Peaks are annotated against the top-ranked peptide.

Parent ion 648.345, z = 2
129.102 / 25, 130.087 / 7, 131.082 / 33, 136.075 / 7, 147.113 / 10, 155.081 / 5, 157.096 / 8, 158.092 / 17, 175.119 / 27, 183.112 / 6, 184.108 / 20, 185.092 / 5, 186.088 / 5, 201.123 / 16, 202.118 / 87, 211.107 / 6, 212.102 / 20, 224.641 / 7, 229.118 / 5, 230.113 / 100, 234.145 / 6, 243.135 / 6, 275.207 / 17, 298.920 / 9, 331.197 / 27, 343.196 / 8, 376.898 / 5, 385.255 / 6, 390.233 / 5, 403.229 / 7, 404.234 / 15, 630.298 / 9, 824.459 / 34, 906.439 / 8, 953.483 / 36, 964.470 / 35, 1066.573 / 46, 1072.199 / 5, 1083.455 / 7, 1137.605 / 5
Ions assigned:
ion	m/z
y1	147.113
y2	275.207
y3	390.233
y7	824.459
y8	953.483
y9	1066.573
y10	1137.605
b2	230.113
b3	343.196
b6	630.298
b8	906.439
y1-H2O	129.102
y1-NH3	130.087
b2-H2O	212.102
a1	131.082
a2	202.118
internal-ID-CO	201.123
internal-ID	229.118
internal-IE	243.135
immonium Y	136.075
Assignment: [+57.0215]-TAIEGTYIDKK 85%
Modified residues: carbamidomethylation on the N-terminus
Chemical formula: C57H94N14O20
Monoisotopic mass: 1294.6769 Da
Bonds covered: 8 of 10
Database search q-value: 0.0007
Protein match: Small ribosomal subunit protein uS17 N-terminal domain-containing protein (BJF96_g4375, A0A2J8F4N5)
Organism: Verticillium dahliae

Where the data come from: The sample material stems from Verticillium dahliae JR2. For digestion, trypsin was used. Which instrument? Q Exactive HF. The peak lists were processed by MaxQuant, which moves fragments of known charge to their 1+ m/z.